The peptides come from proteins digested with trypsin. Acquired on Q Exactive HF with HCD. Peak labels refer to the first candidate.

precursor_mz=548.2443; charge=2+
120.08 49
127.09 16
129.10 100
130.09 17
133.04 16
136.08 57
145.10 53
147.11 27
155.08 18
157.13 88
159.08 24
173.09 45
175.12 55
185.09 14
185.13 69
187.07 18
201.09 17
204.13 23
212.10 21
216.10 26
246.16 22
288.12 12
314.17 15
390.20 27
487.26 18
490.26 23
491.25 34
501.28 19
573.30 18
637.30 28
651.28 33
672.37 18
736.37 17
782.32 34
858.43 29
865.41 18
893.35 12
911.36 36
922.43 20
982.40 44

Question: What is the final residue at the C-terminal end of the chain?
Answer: Lysine, i.e. K.

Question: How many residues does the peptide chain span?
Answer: Residue count: 10.

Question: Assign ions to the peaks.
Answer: 129.10: y1-H2O | 130.09: y1-NH3 | 133.04: Imm-C(cam) | 147.11: y1 | 157.13: a2 | 185.13: b2 | 204.13: y2 | 288.12: TGE internal | 314.17: b3 | 390.20: y4 | 491.25: y5 | 651.28: y6 | 782.32: y7 | 893.35: y8-H2O | 911.36: y8 | 982.40: y9

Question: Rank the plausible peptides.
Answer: IAEMC(+57.02)TGEGK (prob. 99%)